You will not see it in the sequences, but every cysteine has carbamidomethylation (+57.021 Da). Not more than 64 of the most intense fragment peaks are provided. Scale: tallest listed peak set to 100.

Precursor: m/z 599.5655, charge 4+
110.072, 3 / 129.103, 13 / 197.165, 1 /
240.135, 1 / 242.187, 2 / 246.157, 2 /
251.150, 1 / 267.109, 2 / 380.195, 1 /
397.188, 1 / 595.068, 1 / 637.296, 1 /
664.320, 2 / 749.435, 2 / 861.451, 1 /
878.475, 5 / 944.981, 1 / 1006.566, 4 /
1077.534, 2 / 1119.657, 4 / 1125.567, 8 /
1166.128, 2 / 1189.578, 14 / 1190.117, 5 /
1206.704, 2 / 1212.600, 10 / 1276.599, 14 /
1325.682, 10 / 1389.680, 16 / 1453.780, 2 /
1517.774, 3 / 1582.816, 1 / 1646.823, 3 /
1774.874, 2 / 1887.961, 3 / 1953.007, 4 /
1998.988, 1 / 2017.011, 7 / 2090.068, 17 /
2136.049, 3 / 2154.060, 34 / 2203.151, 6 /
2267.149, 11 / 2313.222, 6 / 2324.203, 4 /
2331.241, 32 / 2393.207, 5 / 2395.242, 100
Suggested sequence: KLHELQEKLSPLGEEM(+15.99)RDRA (99%)
Chemical formula: C101H171N31O34S | Error: +0.1 ppm | Share of listed intensity explained: 79% | From protein: Apolipoprotein A-I (APOA1, P02647) | Residues: 157-176 | Species: Homo sapiens | Measured neutral mass: 2394.233 Da | Order taken from the database: P11-E14, M16-D18, R19-A20
Fragment annotation: {"imm(H)": 110.072, "b2": 242.187, "y2": 246.157, "LHE internal": 380.195, "y6++": 397.188, "parent-H2O++++": 595.068, "y5": 664.320, "b6": 749.435, "b7-NH3": 861.451, "b7": 878.475, "b8": 1006.566, "y18++": 1077.534, "b9": 1119.657, "y19-NH3++": 1125.567, "y10": 1189.578, "y11-CH4SO": 1212.600, "y11": 1276.599, "y12-CH4SO": 1325.682, "y12": 1389.680, "y13-CH4SO": 1453.780, "y13": 1517.774, "y14-CH4SO": 1582.816, "y14": 1646.823, "y15": 1774.874, "y16": 1887.961, "y17-CH4SO": 1953.007, "y17-H2O": 1998.988, "y17": 2017.011, "y18-CH4SO": 2090.068, "y18-H2O": 2136.049, "y18": 2154.060, "y19-CH4SO": 2203.151, "y19": 2267.149, "parent": 2395.242}

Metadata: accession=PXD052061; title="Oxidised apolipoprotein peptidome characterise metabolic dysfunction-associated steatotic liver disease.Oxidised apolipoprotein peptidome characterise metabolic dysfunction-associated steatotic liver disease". The sample comes from Homo sapiens. Sample conditions: material: serum. The peptides were analyzed without enzymatic digestion. MS/MS acquired on Q Exactive.